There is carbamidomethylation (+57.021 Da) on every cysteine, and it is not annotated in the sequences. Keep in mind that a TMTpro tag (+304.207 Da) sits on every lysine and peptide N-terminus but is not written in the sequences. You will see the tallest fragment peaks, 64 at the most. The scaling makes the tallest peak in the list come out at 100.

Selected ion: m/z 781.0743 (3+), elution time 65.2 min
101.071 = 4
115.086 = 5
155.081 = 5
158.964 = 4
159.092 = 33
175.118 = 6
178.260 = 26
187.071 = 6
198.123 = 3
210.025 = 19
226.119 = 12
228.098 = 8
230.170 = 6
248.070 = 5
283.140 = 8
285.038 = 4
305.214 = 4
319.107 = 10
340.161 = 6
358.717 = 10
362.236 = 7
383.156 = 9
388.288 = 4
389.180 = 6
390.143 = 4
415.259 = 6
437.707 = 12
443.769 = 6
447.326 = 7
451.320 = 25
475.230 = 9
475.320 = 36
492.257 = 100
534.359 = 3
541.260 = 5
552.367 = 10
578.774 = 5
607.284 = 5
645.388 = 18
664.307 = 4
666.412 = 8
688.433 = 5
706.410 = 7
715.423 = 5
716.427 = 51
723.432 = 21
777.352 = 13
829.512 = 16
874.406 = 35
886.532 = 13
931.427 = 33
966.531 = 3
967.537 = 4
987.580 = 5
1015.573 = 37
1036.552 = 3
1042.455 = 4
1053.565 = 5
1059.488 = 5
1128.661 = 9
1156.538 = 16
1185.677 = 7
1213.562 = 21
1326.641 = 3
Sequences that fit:
1. GLP[Oxidation]GALGEIGPQGPP[Oxidation]GDP[Oxidation]GFR - 0.75
Neutral mass: 2340.201 Da
Fragment matches: 101.071: Q immonium | 155.081: internal-GP | 175.118: y(1) | 187.071: internal-GE | 198.123: internal-PQ-CO | 226.119: internal-PQ | 283.140: internal-GPQ | 305.214: cleaved tag | 340.161: internal-GPQG | 362.236: b(1) | 383.156: internal-PP[Oxidation]GD | 389.180: y(7)²⁺ | 437.707: y(8)²⁺ | 447.326: a(2) | 475.230: y(4)-NH3 | 475.320: b(2) | 492.257: y(4) | 541.260: internal-P[Oxidation]GALGE | 578.774: y(11)²⁺ | 607.284: y(5) | 645.388: b(4) | 664.307: y(6) | 688.433: a(5) | 716.427: b(5) | 777.352: y(7) | 829.512: b(6) | 874.406: y(8) | 886.532: b(7) | 931.427: y(9) | 987.580: a(8) | 1015.573: b(8) | 1042.455: y(10)-NH3 | 1059.488: y(10) | 1128.661: b(9) | 1156.538: y(11) | 1185.677: b(10) | 1213.562: y(12) | 1326.641: y(13)

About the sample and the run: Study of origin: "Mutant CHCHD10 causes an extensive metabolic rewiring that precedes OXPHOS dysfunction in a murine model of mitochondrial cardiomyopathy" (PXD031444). Material from Mus musculus was analysed. Sample conditions: material: heart. Proteins were proteolysed with trypsin. For these measurements the instrument was Orbitrap Fusion Lumos and fragmentation was done by HCD.